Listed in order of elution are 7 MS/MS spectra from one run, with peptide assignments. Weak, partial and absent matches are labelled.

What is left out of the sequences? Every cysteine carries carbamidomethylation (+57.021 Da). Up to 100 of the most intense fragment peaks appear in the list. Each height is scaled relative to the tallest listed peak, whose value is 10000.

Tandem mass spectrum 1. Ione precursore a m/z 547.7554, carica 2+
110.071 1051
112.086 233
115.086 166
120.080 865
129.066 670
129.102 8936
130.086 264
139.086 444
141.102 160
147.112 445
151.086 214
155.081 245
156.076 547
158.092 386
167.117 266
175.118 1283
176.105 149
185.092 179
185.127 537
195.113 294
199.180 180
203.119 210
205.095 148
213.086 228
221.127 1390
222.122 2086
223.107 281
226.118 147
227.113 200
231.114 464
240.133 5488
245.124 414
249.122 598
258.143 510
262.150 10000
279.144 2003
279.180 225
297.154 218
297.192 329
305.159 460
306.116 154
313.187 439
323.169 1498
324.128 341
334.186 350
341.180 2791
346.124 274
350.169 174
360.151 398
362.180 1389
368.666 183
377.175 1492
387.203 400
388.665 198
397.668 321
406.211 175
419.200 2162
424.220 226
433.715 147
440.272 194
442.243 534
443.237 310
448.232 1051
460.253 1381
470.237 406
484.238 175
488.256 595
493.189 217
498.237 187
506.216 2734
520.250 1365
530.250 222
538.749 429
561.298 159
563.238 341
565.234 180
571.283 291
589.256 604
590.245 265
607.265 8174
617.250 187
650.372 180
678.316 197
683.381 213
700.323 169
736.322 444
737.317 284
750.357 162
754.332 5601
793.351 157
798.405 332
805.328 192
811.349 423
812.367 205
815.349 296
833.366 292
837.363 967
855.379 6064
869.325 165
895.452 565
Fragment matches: 175.12 (y1), 262.15 (y2), 377.18 (y3), 506.22 (y4), 607.27 (y5), 754.33 (y6), 855.38 (y7), 240.13 (b2), 341.18 (b3), 833.37 (b7), 158.09 (y1-17), 245.12 (y2-17), 360.15 (y3-17), 589.26 (y5-18), 736.32 (y6-18), 368.67 (y6-18(2+)), 837.36 (y7-18), 222.12 (b2-18), 223.11 (b2-17), 323.17 (b3-18), 470.24 (b4-18), 571.28 (b5-18), 700.32 (b6-18), 815.35 (b7-18), 313.19 (a3), 538.75 (parent-18(2+)), 221.13 (internal TF-28), 249.12 (internal TF), 346.12 (internal TED), 350.17 (internal TFT), 493.19 (internal FTED), 112.09 (imm(R-17)), 120.08 (imm(F))
Possible peptides:
  (pyro)-EKTFTEDSR 0.75
  anything else 0.25

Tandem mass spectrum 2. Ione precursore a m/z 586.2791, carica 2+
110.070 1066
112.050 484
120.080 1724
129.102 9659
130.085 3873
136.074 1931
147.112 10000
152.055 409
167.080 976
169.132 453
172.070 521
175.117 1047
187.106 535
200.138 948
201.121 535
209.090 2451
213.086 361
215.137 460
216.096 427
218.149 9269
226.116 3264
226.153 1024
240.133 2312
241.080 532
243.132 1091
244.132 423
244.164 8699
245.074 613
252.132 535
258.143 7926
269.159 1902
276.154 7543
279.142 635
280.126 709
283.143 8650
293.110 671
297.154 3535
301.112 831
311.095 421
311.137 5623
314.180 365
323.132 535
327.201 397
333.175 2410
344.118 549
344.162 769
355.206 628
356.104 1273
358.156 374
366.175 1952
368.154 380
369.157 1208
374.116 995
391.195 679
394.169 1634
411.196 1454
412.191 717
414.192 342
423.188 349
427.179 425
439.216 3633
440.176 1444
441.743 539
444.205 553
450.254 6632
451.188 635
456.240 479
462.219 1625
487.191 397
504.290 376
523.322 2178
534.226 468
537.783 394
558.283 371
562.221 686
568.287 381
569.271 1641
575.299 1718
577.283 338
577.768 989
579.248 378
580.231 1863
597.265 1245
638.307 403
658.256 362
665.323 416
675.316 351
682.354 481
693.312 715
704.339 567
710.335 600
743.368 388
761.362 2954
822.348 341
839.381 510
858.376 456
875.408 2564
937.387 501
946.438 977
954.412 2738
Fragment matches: 147.11 (y1), 218.15 (y2), 333.18 (y3), 462.22 (y4), 575.30 (y5), 704.34 (y6), 761.36 (y7), 875.41 (y8), 946.44 (y9), 226.12 (b2), 297.15 (b3), 411.20 (b4), 597.27 (b6), 710.34 (b7), 839.38 (b8), 954.41 (b9), 129.10 (y1-18), 130.09 (y1-17), 200.14 (y2-18), 201.12 (y2-17), 444.21 (y4-18), 344.16 (y6-17(2+)), 858.38 (y8-17), 209.09 (b2-17), 279.14 (b3-18), 280.13 (b3-17), 394.17 (b4-17), 451.19 (b5-17), 579.25 (b6-18), 580.23 (b6-17), 693.31 (b7-17), 822.35 (b8-17), 937.39 (b9-17), 269.16 (a3), 577.28 (parent-18(2+)), 577.77 (parent-17(2+)), 301.11 (internal NGE), 358.16 (internal IED)
Possible peptides:
  KN(-nh3)ANGEIEDAK 0.75
  anything else 0.25

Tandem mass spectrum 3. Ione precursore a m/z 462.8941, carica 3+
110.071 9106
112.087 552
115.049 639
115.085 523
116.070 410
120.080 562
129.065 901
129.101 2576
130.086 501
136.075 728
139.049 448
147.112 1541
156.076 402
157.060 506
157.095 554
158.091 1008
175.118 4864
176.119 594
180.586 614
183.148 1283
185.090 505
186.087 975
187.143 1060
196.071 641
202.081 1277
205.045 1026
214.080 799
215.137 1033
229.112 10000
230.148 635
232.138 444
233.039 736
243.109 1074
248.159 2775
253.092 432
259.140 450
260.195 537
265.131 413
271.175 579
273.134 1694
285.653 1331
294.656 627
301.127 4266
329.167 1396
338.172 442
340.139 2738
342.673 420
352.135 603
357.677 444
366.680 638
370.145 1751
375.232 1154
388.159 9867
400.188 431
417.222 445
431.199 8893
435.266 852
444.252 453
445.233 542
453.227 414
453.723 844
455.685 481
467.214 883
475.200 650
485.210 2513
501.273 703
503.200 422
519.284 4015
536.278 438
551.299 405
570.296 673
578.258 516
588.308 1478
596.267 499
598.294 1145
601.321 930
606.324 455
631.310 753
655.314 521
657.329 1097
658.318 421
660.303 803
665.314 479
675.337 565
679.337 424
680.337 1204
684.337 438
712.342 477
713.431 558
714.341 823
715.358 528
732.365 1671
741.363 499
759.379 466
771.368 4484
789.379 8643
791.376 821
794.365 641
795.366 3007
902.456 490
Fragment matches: 175.12 (y1), 375.23 (y3), 519.28 (y5), 588.31 (y6), 294.66 (y6(2+)), 675.34 (y7), 338.17 (y7(2+)), 732.37 (y8), 366.68 (y8(2+)), 789.38 (y9), 902.46 (y10), 301.13 (b2), 388.16 (b3), 485.21 (b4), 243.11 (b4(2+)), 598.29 (b5), 655.31 (b6), 712.34 (b7), 400.19 (b8(2+)), 158.09 (y1-17), 271.18 (y2-17), 444.25 (y4-18), 445.23 (y4-17), 501.27 (y5-18), 570.30 (y6-18), 285.65 (y6-18(2+)), 657.33 (y7-18), 329.17 (y7-18(2+)), 714.34 (y8-18), 357.68 (y8-18(2+)), 771.37 (y9-18), 370.15 (b3-18), 273.13 (a2), 684.34 (a7), 115.05 (internal GG), 129.07 (internal SS(-h2o)-28), 139.05 (internal SS(-h2o)-18), 157.06 (internal SS(-h2o)), 157.10 (internal SP-28), 185.09 (internal SP), 196.07 (internal GSS(-h2o)-18), 202.08 (internal GGS), 214.08 (internal GSS(-h2o)), 110.07 (imm(H)), 112.09 (imm(R-17)), 136.08 (imm(Y)), 176.12 (y1 isotope)
Possible peptides:
  HYSPIGGSS(-h2o)GSSIR 0.80
  HYSPIGGSSGS(-h2o)SIR 0.05
Too few site-determining ions to place the modification firmly.

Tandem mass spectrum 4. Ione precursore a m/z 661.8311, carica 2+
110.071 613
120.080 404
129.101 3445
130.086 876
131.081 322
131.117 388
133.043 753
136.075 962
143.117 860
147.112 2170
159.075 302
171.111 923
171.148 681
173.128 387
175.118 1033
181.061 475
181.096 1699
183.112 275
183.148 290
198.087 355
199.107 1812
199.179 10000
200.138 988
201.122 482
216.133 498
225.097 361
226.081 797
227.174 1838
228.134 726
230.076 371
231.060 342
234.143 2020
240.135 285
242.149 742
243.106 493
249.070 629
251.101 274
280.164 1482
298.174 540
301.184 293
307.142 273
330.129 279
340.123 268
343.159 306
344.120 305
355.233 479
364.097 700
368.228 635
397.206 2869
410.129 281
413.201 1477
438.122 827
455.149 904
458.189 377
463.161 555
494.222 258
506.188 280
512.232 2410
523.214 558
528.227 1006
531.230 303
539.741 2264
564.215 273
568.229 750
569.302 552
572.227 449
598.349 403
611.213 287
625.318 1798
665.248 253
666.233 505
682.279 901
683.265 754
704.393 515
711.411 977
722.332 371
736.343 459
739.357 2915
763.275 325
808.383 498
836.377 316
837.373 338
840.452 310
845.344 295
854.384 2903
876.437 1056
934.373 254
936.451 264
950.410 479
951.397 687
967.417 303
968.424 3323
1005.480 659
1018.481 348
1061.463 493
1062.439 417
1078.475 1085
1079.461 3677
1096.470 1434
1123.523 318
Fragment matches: 147.11 (y1), 234.14 (y2), 397.21 (y3), 512.23 (y4), 625.32 (y5), 739.36 (y6), 854.38 (y7), 968.42 (y8), 227.17 (b2), 355.23 (b3), 129.10 (y1-18), 130.09 (y1-17), 216.13 (y2-18), 494.22 (y4-18), 722.33 (y6-17), 836.38 (y7-18), 950.41 (y8-18), 951.40 (y8-17), 1078.48 (y9-18), 1079.46 (y9-17), 539.74 (y9-18(2+)), 199.18 (a2), 200.14 (internal NL-28), 228.13 (internal NL), 230.08 (internal NN(deam)), 242.15 (internal IQ), 243.11 (internal QN), 251.10 (internal YS), 343.16 (internal N(deam)NL), 344.12 (internal NN(deam)N), 458.19 (internal N(deam)NLD), 136.08 (imm(Y)), 837.37 (y7-18 isotope)
Possible peptides:
  LIQNN(deam)NLDYSK 0.95
Chemical formula: C57H91N15O21; Explained intensity: 57%

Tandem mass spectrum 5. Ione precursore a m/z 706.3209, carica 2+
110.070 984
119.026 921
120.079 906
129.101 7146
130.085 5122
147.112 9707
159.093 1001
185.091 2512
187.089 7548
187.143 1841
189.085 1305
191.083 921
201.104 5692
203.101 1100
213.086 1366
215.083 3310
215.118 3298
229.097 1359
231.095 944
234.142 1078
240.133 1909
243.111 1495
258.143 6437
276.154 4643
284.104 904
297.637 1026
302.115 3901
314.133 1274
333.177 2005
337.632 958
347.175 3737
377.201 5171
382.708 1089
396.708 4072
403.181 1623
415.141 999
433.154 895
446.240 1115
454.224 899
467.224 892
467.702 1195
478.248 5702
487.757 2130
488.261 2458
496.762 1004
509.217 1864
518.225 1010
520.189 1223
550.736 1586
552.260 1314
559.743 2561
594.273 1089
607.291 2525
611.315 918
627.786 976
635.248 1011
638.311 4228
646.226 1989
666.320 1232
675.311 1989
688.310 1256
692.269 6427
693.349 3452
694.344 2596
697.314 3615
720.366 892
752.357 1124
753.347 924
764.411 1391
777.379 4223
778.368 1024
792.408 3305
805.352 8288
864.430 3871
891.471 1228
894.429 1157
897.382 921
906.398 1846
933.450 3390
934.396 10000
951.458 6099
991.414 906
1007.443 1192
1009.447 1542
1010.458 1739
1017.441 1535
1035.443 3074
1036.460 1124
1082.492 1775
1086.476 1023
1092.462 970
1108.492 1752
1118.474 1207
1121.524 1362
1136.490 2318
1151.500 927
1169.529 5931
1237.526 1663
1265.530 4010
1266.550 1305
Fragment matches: none made
Possible peptides: unknown

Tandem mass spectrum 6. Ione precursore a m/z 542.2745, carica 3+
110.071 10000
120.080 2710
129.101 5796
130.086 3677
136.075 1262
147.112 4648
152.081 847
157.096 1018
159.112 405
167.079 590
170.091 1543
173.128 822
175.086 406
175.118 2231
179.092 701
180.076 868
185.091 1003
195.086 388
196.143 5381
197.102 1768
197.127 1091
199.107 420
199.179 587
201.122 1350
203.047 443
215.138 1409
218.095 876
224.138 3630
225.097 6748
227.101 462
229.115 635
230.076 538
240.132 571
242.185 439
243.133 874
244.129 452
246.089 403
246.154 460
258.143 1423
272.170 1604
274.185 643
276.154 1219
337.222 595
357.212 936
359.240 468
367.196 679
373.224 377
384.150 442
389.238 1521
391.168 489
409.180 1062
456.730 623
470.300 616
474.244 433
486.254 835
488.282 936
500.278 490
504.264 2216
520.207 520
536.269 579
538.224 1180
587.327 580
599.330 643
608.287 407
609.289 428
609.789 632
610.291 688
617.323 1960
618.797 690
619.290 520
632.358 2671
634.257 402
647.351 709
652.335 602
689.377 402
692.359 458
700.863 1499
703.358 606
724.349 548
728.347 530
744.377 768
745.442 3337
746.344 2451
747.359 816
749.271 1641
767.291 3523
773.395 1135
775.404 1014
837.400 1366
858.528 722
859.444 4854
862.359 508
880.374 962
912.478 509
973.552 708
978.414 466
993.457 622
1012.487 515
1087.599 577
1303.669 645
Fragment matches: 147.11 (y1), 276.15 (y2), 389.24 (y3), 504.26 (y4), 632.36 (y5), 745.44 (y6), 373.22 (y6(2+)), 858.53 (y7), 973.55 (y8), 1087.60 (y9), 1303.67 (y11), 652.34 (y11(2+)), 700.86 (y12(2+)), 744.38 (y13(2+)), 225.10 (b2), 409.18 (b4), 538.22 (b5), 767.29 (b7), 384.15 (b7(2+)), 880.37 (b8), 993.46 (b9), 618.80 (b11(2+)), 129.10 (y1-18), 130.09 (y1-17), 258.14 (y2-18), 486.25 (y4-18), 391.17 (b4-18), 520.21 (b5-18), 634.26 (b6-18), 862.36 (b8-18), 609.79 (b11-18(2+)), 197.10 (a2), 536.27 (parent-18(3+)), 157.10 (internal SP-28), 167.08 (internal SP-18), 185.09 (internal SP), 201.12 (internal DI-28), 215.14 (internal IE-28), 229.12 (internal DI), 230.08 (internal ND), 242.19 (internal LK), 243.13 (internal IE), 244.13 (internal KD), 357.21 (internal LKD), 110.07 (imm(H)), 610.29 (b11-18(2+) isotope)
Possible peptides:
  HSPSENDILKDIEK 0.99
Chemical formula: C69H113N19O26; Explained intensity: 57%

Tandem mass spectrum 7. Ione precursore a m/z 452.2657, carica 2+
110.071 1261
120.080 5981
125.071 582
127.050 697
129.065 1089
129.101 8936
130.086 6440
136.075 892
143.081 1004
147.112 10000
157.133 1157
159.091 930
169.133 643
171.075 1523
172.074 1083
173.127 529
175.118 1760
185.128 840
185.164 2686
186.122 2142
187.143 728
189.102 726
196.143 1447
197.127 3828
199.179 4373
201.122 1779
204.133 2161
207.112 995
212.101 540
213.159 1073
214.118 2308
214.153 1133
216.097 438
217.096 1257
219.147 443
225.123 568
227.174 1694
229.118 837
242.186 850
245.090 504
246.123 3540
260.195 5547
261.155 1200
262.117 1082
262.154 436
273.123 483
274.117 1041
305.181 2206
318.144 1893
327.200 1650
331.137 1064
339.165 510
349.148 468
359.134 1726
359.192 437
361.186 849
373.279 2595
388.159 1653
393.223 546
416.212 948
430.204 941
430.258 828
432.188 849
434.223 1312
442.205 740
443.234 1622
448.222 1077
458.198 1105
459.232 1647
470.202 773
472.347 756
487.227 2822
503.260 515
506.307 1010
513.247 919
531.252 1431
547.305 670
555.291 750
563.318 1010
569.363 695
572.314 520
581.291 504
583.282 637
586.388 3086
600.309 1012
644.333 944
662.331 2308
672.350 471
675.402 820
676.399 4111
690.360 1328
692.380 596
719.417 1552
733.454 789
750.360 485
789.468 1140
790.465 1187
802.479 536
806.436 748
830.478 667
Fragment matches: 147.11 (y1), 260.20 (y2), 373.28 (y3), 472.35 (y4), 586.39 (y5), 733.45 (y6), 802.48 (y7), 171.08 (b2), 318.14 (b3), 432.19 (b4), 531.25 (b5), 644.33 (b6), 129.10 (y1-18), 130.09 (y1-17), 242.19 (y2-18), 569.36 (y5-17), 513.25 (b5-18), 143.08 (a2), 503.26 (a5), 327.20 (internal NVI), 331.14 (internal S(-h2o)FN), 361.19 (internal FNV), 430.20 (internal S(-h2o)FNV), 120.08 (imm(F))
Possible peptides:
  TS(-h2o)FNVILK 0.55
  T(-h2o)SFNVILK 0.35
Too few site-determining ions to place the modification firmly.

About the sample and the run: The peptides result from digestion with trypsin. MS2 spectra: HCD, acquired on Orbitrap Exploris 480.